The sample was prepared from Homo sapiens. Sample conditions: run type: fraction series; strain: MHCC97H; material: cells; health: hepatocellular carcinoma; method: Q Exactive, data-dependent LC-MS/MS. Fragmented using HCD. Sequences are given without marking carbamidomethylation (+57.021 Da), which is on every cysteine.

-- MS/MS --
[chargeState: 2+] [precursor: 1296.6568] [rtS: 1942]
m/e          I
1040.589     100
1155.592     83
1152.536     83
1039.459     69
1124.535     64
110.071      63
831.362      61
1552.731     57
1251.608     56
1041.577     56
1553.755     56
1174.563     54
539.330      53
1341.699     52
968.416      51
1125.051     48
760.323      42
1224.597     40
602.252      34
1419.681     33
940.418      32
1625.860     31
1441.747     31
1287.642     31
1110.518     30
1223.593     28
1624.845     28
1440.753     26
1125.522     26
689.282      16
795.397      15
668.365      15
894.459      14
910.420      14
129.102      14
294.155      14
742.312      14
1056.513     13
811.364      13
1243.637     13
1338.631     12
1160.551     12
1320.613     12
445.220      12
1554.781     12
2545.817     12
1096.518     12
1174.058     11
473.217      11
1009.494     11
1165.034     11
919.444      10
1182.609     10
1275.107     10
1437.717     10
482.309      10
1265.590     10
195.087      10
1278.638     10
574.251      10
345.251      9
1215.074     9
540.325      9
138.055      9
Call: FSTHESAAHAIVSVN(deam)GTTIEGHVVK, 0.99
Modifications: deamidation on N15
Theoretical neutral mass: 2591.2980 Da
Share of listed intensity explained: 67%
Bond coverage: 18 of 24
Source protein: Nucleolysin TIAR (TIAL1, Q01085)
Residues whose order the peaks leave open: F1-H4, G16-I19
Fragment matches:
y3 345.251
y4 482.309
y5 539.330
y6 668.365
y10 1040.589
y11 1155.592
y13 1341.699
y14 1440.753
b4 473.217
b5 602.252
b6 689.282
b7 760.323
b8 831.362
b9 968.416
b10 1039.459
b11 1152.536
b12 1251.608
b13 1338.631
b14 1437.717
b15 1552.731
b22++ 1124.535
b23++ 1174.058
b24++ 1223.593
y1-H2O 129.102
b7-H2O 742.312
b13-H2O 1320.613
b14-H2O 1419.681
b24-NH3++ 1215.074
a4 445.220
a9 940.418
precursor-H2O++ 1287.642
int GH 195.087
int GHV 294.155
immonium H 110.071
y14 isotope 1441.747